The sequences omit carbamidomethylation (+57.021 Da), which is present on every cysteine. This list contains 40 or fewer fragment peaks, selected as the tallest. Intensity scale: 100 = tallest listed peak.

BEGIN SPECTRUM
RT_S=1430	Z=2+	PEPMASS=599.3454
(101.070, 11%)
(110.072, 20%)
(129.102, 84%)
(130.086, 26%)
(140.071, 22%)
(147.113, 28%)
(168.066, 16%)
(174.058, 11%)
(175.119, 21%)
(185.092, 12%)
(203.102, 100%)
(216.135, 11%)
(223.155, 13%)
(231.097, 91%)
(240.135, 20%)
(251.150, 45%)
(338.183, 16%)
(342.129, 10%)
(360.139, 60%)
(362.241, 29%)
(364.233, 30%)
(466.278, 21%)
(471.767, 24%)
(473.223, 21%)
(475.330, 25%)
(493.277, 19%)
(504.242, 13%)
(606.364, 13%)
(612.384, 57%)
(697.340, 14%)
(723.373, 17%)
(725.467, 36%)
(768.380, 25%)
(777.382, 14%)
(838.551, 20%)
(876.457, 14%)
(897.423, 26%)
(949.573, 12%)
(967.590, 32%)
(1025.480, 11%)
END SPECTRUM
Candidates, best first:
1) TEELIHLSKK, confident
Modified residues: none; Explained intensity: 75%; Measured neutral mass: 1196.676 Da
Peak annotations: 147.113 y1 | 362.241 y3 | 475.330 y4 | 612.384 y5 | 725.467 y6 | 838.551 y7 | 967.590 y8 | 231.097 b2 | 360.139 b3 | 473.223 b4 | 723.373 b6 | 129.102 y1-H2O | 130.086 y1-NH3 | 949.573 y8-H2O | 342.129 b3-H2O | 203.102 a2 | 216.135 int SK | 223.155 int IH-CO | 251.150 int IH | 338.183 int HLS | 364.233 int LIH | 466.278 int HLSK | 493.277 int ELIH | 110.072 imm(H)

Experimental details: Experimental condition: run type: standard. Fragmentation: HCD. These are synthetic peptides, not a digest.